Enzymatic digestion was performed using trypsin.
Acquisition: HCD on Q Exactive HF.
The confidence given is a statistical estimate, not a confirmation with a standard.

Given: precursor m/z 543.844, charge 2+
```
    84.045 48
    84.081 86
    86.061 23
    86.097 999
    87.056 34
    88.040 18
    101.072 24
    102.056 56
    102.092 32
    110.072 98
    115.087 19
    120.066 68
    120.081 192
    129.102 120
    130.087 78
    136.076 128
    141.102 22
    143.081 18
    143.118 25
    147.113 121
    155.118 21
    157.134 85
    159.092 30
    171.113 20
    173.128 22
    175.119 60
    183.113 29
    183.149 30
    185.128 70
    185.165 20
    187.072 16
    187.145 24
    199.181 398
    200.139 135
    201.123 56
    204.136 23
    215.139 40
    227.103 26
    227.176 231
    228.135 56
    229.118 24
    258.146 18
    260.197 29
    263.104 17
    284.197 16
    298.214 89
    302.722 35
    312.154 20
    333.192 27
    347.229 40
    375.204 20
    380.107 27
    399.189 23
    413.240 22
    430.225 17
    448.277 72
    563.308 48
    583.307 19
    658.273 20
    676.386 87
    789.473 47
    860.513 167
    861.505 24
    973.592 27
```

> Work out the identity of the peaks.
147.11 = y1, 260.20 = y2, 347.23 = y3, 448.28 = y4, 563.31 = y5, 676.39 = y6, 789.47 = y7, 860.51 = y8, 973.59 = y9, 227.18 = b2, 298.21 = b3, 129.10 = y1-H2O, 130.09 = y1-NH3, 199.18 = a2, 157.13 = int LA-CO, 173.13 = int SL-CO, 183.11 = int SL-H2O, 185.13 = int LA, 201.12 = int SL, 229.12 = int LD, 413.24 = int ALLD, 84.08 = Imm-K-NH3, 86.10 = Imm-L/I, 88.04 = Imm-D

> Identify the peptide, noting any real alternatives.
1. LLALLDTSLK (99%)

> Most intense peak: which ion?
The peak at m/z 86.097 is Imm-L/I: the immonium ion of leucine or isoleucine.